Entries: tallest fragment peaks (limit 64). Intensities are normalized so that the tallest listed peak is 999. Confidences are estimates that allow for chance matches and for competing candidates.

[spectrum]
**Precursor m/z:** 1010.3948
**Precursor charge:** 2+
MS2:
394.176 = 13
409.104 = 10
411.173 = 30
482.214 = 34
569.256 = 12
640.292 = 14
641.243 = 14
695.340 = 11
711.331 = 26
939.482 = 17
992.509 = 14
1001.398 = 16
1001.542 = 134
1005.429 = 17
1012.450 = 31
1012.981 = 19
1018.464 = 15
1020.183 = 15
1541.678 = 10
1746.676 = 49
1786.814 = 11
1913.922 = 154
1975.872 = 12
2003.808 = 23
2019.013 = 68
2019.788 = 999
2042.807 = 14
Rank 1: SWHASTEC[Carbamidomethyl]FLC[Carbamidomethyl]SC[Carbamidomethyl]C[Carbamidomethyl]SK, fairly confident, 90%
PTMs: carbamidomethylation on C8, carbamidomethylation on C11, carbamidomethylation on C13 and carbamidomethylation on C14
Molecular formula: C82H122N24O28S4
Precursor mass error: +0.4 ppm
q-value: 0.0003
Source protein: Testin (TES, Q9UGI8)
Taxon: Homo sapiens
Peptide ends: one end was not made by the enzyme
Order not shown by the fragments: S1-W2, T6-C11, S12-C13, C14-K16
What each peak is: 394.176 [y3 +C[Carbamidomethyl]SK], 641.243 [y5 +SC[Carbamidomethyl]], 1746.676 [y14], 411.173 [b3 +SWH], 482.214 [b4 +A], 569.256 [b5 +S], 1001.398 [precursor-H2O++], 2019.788 [precursor]

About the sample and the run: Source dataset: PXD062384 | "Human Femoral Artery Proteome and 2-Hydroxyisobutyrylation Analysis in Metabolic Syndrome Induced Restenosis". Species of origin: Homo sapiens. enzyme=trypsin. These spectra were measured on timsTOF Pro. Processing: isotope clusters collapsed and converted to charge 1; other peaks left as measured.